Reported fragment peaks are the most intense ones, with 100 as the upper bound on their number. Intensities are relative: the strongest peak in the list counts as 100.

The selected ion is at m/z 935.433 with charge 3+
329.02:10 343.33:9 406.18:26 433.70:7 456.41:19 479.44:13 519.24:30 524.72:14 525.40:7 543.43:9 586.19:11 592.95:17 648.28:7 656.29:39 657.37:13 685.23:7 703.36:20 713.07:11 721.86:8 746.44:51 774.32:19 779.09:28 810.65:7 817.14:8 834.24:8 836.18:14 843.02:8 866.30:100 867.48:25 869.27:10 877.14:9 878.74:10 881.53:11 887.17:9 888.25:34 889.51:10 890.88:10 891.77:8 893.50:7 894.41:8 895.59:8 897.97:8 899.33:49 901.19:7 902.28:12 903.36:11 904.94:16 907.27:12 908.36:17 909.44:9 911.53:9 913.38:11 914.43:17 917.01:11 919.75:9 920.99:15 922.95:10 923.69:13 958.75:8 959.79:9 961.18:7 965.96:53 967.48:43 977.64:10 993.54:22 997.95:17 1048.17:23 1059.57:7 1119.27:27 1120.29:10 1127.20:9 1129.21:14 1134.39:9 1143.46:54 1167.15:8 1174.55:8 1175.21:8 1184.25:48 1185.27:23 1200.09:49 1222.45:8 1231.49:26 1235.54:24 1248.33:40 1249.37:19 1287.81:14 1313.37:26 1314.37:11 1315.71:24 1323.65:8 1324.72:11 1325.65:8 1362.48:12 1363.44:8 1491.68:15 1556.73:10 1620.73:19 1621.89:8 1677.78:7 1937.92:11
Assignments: y3 +AC[Carbamidomethyl]R (406.18) | y4 +L (519.24) | y5 +H (656.29) | y7 +PL (866.30) | y7++ (433.70) | y8 +T (967.48) | y9 +C[Carbamidomethyl] (1127.20) | y10 +G (1184.25) | y11 +E (1313.37) | y12++ +E (721.86) | y13++ +N (779.09) | y14++ +E (843.02) | y15++ +A (878.74) | y15+++ (586.19) | y16++ +C[Carbamidomethyl] (958.75) | y20++ (1175.21) | y21++ +I (1231.49) | b4 (703.36) | b5 +A (774.32) | b6 +N (888.25) | b7 +C[Carbamidomethyl] (1048.17) | b8 +A (1119.27) | b9 +E (1248.33) | b10 +N (1362.48) | b11 +E (1491.68) | b11++ (746.44) | b12 +E (1620.73) | b12++ (810.65) | b13 +G (1677.78) | b18++ (1143.46) | b19++ +L (1200.09) | b20++ +A (1235.54) | b21++ +C[Carbamidomethyl] (1315.71) | y11-H2O++ (648.28) | y21-H2O++ (1222.45) | b4-H2O (685.23) | b18-H2O++ (1134.39) | y7 iso1 (867.48) | b8 iso1 (1120.29) | y10 iso1 (1185.27) | b9 iso1 (1249.37) | y11 iso1 (1314.37) | b10 iso1 (1363.44) | b12 iso1 (1621.89)
Top candidate: [TMT6plex]-IISC[Carbamidomethyl]ANC[Carbamidomethyl]AENEEGC[Carbamidomethyl]TPLHLAC[Carbamidomethyl]R, near certain, 99%
Modified residues: a TMT 6/10/11-plex tag on the N-terminus, carbamidomethylation on C4, carbamidomethylation on C7, carbamidomethylation on C14 and carbamidomethylation on C21
Molecular formula: C110[13C]4H187N34[15N]O39S4
Monoisotopic mass: 2803.2713 Da
Share of listed intensity explained: 59%
Bonds covered: 19 of 21
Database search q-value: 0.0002
Protein match: 85/88 kDa calcium-independent phospholipase A2 (PLA2G6, O60733)
Organism: Homo sapiens
Measured neutral mass: 2803.277 Da

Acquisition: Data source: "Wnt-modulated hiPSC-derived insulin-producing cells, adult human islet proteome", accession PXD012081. The biological source of the sample is Homo sapiens. Sample conditions: run type: fraction series; material: hiPSC-derived pancreatic endocrine cells and adult pancreatic islets (mixed in TMT pool); extract: basic pH reversed-phase peptide fraction. Digestion enzyme: trypsin. Precursors were fragmented using CID; instrument: Orbitrap Fusion. Fragments were measured at unit resolution, so match them within 0.5 m/z.